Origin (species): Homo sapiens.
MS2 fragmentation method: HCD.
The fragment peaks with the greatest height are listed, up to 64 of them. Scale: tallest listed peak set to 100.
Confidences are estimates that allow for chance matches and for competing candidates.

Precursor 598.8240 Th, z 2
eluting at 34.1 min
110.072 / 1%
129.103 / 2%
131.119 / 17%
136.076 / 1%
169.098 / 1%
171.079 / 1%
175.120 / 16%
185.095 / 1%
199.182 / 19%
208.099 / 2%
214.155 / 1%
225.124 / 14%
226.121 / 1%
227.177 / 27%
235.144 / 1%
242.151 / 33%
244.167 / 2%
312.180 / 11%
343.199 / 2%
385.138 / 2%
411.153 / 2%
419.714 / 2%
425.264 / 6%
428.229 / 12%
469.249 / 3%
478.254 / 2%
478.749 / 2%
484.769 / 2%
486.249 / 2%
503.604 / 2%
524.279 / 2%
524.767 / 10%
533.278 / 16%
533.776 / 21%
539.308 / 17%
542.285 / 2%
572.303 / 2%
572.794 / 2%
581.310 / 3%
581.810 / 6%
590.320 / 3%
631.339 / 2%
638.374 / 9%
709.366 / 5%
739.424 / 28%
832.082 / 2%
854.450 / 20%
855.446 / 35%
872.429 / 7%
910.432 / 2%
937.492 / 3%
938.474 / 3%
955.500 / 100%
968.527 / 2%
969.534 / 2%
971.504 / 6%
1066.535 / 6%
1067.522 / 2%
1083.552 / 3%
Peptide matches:
1) IQTDTVNLHR (99%)
Modifications: none
Molecular formula: C50H85N17O17
Monoisotopic mass: 1195.6309 Da
Bond coverage: 9 of 9
Taxon: Homo sapiens
Precursor neutral mass: 1195.633 Da
Peak identities:
175.12: y1+
312.18: y2+
425.26: y3+
539.31: y4+
638.37: y5+
739.42: y6+
854.45: y7+
955.50: y8+
478.25: y8++
1083.55: y9+
542.29: y9++
242.15: b2+
343.20: b3+
937.49: y8-H2O+
938.47: y8-NH3+
469.25: y8-H2O++
1066.54: y9-NH3+
533.28: y9-H2O++
533.78: y9-NH3++
225.12: b2-NH3+
214.16: a2+
110.07: H immonium